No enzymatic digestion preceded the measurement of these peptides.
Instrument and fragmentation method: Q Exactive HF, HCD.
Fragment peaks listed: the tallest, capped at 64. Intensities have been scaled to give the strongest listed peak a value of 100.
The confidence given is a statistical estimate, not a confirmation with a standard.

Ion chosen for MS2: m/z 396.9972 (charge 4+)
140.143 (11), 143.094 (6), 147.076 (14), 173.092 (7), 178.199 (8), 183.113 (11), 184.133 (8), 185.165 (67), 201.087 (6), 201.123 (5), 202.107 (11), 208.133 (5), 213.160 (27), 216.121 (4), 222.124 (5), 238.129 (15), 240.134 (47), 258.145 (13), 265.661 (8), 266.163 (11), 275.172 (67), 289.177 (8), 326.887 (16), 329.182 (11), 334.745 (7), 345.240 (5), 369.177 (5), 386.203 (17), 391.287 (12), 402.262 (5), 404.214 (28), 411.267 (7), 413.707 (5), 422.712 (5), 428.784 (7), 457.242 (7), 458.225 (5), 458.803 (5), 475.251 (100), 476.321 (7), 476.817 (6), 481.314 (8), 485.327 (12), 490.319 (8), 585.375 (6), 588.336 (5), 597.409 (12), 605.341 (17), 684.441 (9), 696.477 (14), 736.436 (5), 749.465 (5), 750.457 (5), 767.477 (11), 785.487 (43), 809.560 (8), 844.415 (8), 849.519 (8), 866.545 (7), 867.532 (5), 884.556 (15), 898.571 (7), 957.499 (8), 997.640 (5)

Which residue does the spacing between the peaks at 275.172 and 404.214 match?
Between the peaks lies a gap of 129.042, matching glutamate (E), for which the residue mass is 129.043.

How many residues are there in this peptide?
Residue count: 14.

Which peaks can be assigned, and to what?
147.076 y1 | 173.092 internal-AE-28 | 183.113 internal-LS-18 | 185.165 a2 | 201.087 internal-AE | 201.123 internal-LS | 213.160 b2 | 238.129 y4^2 | 258.145 y2-17 | 275.172 y2 | 329.182 internal-AEK | 386.203 y3-18 | 404.214 y3 | 457.242 y4-18 | 458.225 y4-17 | 475.251 y4 | 490.319 b9-18^2 | 588.336 y5 | 696.477 b6 | 809.560 b7 | 997.640 b9

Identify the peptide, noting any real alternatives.
IVKKNILSTIAEKQ
Reliability: 0.99

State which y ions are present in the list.
y1, y2, y3, y4 and y5.

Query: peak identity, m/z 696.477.
Peak at m/z 696.477, assigned b6: the first 6 residues (IVKKNI), charge 1+.